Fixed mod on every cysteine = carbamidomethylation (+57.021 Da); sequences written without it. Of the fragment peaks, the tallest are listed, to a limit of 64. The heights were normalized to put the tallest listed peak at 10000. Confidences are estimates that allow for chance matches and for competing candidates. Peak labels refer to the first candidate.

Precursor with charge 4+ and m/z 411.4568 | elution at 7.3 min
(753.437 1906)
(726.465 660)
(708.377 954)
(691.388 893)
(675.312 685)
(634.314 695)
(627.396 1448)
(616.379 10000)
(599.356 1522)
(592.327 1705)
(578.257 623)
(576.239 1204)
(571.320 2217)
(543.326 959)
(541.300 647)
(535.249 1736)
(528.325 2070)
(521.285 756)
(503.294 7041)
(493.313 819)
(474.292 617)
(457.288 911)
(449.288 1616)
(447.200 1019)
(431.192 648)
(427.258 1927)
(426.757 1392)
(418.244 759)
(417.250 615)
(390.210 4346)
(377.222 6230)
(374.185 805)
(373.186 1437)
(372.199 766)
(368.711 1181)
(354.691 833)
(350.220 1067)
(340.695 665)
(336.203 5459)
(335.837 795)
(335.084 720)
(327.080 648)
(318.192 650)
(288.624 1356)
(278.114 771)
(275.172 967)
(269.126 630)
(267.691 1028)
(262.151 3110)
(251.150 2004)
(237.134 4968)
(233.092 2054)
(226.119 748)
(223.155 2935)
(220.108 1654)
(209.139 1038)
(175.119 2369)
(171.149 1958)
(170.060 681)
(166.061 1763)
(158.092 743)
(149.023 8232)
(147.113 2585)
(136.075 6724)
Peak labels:
mz,ion
147.113,y(1)
521.285,y(4)
592.327,y(5)
691.388,y(6)
278.114,b(2)
457.288,y(4)-CH4SO
528.325,y(5)-CH4SO
627.396,y(6)-CH4SO
726.465,y(7)-CH4SO
136.075,Y immonium
Sequence: YNPPDHEVVAM(ox)ARK [0.90]
Modifications: oxidation on M11 | Elemental formula: C71H111N21O22S | Theoretical neutral mass: 1641.7933 Da | Error: +2.9 ppm | Matched intensity: 15% | Neutral mass: 1641.798 Da | Order not fixed by the main ion series: Y1-N2, P3-V8, M11-R13

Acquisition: Sample source (organism): Homo sapiens. The study asks how PRMT2/4-mediated arginine methylation regulates BRD4 in transcription and DNA repair. Myc-BRD4 expressed in HEK293T cells was immunoprecipitated, gel-separated and digested to map arginine methylation sites by LC-MS/MS. Recorded for this sample: strain: HEK293T; material: Myc-BRD4 immunoprecipitate gel band; genotype: overexpression of Myc-BRD4. Digestion was done with trypsin. The spectra come from Orbitrap Fusion Lumos, and fragmentation was by HCD.